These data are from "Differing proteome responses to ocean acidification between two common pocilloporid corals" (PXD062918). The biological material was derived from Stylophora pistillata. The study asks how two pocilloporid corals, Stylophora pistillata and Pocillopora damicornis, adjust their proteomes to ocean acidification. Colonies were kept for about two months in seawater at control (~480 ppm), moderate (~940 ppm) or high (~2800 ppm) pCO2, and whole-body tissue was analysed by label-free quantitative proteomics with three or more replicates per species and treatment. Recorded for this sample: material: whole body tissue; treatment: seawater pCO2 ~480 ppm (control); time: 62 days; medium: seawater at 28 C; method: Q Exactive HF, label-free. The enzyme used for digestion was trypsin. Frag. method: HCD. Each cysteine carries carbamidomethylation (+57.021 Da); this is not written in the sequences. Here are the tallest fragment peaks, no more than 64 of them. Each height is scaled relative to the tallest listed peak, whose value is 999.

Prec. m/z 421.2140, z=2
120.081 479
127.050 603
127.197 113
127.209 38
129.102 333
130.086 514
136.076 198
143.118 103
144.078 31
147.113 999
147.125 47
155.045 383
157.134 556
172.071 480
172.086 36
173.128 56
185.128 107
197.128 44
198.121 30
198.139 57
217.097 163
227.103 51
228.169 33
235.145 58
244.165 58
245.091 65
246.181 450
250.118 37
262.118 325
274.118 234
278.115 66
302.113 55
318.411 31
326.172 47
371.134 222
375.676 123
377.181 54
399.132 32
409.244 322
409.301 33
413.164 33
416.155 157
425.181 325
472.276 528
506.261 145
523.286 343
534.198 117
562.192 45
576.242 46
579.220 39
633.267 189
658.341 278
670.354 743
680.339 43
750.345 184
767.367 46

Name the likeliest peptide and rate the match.
1) GNFNYVK: confident

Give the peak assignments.
147.113 y1, 246.181 y2, 409.244 y3, 523.286 y4, 670.354 y5, 172.071 b2, 129.102 y1-H2O, 130.086 y1-NH3, 228.169 y2-H2O, 506.261 y4-NH3, 767.367 y6-NH3, 155.045 b2-NH3, 302.113 b3-NH3, 416.155 b4-NH3, 579.220 b5-NH3, 144.078 a2, 250.118 NY-CO internal, 262.118 NF internal, 278.115 NY internal, 377.181 NYV internal, 425.181 FNY internal, 120.081 immonium F, 136.076 immonium Y

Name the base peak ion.
Ion y1 is the peak at m/z 147.113: the last residue (K), charge 1+.

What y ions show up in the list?
y1, y2, y3, y4 and y5.